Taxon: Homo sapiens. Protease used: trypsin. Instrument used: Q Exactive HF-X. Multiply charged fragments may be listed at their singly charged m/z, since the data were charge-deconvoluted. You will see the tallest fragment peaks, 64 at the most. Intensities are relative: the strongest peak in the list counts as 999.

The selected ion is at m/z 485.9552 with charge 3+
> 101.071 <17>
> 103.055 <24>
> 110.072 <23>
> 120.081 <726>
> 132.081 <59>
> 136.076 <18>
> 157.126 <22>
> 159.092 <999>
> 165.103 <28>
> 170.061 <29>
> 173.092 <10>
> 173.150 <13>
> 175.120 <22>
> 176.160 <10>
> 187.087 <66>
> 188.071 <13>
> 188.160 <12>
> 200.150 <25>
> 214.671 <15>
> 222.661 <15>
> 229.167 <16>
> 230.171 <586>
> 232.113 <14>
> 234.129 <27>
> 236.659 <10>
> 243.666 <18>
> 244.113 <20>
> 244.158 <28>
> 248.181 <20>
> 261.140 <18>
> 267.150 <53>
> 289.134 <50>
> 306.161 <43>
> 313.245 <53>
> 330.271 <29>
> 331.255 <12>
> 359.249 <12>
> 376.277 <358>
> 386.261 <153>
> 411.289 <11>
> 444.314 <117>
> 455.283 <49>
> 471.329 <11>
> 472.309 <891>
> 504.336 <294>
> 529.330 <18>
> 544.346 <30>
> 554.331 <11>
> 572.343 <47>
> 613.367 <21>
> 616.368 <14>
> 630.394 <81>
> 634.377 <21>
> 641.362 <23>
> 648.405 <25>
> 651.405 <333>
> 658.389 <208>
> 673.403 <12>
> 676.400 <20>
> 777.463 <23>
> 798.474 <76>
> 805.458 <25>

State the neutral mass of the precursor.
First m/z − 1.00728, then × 3: 1454.844 Da.

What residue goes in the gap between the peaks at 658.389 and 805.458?
Between the peaks lies a gap of 147.069, matching phenylalanine (F), for which the residue mass is 147.068.

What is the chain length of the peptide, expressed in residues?
The peptide is 7 residues long.

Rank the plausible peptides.
NK[+229.1629]WFFQK[+229.1629]
Match confidence: good
Alternatives: n/a

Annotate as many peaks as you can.
376.277 -> y1, 504.336 -> y2, 651.405 -> y3, 798.474 -> y4, 472.309 -> b2, 236.659 -> b2^2, 658.389 -> b3, 805.458 -> b4, 359.249 -> y1-17, 244.158 -> y2-17^2, 634.377 -> y3-17, 455.283 -> b2-17, 641.362 -> b3-17, 444.314 -> a2, 630.394 -> a3, 777.463 -> a4, 544.346 -> internal K[+229.1629]W, 101.071 -> immonium Q, 120.081 -> immonium F, 159.092 -> immonium W, 230.171 -> cleaved tag

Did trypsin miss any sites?
After K2; 1 in total.